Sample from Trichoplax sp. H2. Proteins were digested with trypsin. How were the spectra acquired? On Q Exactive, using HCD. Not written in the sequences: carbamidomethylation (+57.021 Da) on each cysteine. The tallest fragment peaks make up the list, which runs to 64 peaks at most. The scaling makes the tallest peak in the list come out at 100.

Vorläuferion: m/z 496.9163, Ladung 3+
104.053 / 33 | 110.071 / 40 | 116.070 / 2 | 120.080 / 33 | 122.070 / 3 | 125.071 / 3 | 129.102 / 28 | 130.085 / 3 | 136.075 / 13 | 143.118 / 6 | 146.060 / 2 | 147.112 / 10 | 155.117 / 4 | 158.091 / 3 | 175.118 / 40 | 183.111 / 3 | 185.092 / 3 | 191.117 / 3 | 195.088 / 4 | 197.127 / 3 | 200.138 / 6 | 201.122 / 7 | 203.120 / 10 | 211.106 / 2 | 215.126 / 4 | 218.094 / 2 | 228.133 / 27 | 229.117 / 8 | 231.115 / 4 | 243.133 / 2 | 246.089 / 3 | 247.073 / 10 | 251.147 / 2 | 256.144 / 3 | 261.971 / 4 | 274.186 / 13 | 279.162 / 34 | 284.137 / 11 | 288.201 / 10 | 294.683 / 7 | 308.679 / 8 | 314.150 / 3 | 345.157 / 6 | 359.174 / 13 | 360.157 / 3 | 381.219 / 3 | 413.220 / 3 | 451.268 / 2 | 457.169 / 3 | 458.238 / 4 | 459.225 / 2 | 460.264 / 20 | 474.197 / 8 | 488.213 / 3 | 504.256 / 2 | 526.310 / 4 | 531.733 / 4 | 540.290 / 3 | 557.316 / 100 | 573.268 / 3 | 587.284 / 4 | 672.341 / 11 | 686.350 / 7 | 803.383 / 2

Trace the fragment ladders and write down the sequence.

At charge 3+, a precursor m/z of 496.9163 gives a neutral mass of 1487.727 Da.

y ions: C-terminus first, starting mass water plus a proton (19.018):
y1 175.118: +156.100 = R
y2 274.186: +99.068 = V
y3 460.264: +186.078 = W
y4 557.316: +97.052 = P
y5 672.341: +115.025 = D
y6 803.383: +131.042 = M
From the last y ion up to MH+: 685.35 = a gap (residues unknown)

b series from the N-terminal end, starting value H+ (1.007):
b2 228.133: +227.126 = a gap that may be A + R, or L/I + N, or Q + V (this step gives no order)
b3 359.174: +131.041 = M
b4 458.238: +99.064 = V
b5 587.284: +129.046 = E
b6 686.350: +99.066 = V

Putting the steps together: <227.126>MVEVMDPWVR. This is not a full sequence.

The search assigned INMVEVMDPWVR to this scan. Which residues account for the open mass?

The gap of 227.126 is IN, calculated 227.127.
The whole peptide comes to 1487.726 Da, against 1487.727 measured.

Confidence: very high, 99%
Annotated peaks: y4+ 557.32 | y1+ 175.12 | y4++ 279.16 | immonium M 104.05 | b2+ 228.13 | y3+ 460.26 | b3+ 359.17 | y2+ 274.19 | int PW 284.14 | y5+ 672.34 | int MD 247.07 | int MV-CO 203.12 | int NMVE 474.20 | int VE 229.12 | int VE-CO 201.12 | b6+ 686.35 | a2+ 200.14 | int NMV 345.16 | b5+ 587.28 | b4+ 458.24 | int MV 231.12 | y1-NH3+ 158.09 | y4-NH3+ 540.29 | int NM 246.09 | int MVE 360.16 | int PW-CO 256.14 | int NM-CO 218.09 | int MVEV 459.23 | b2-NH3+ 211.11 | y6+ 803.38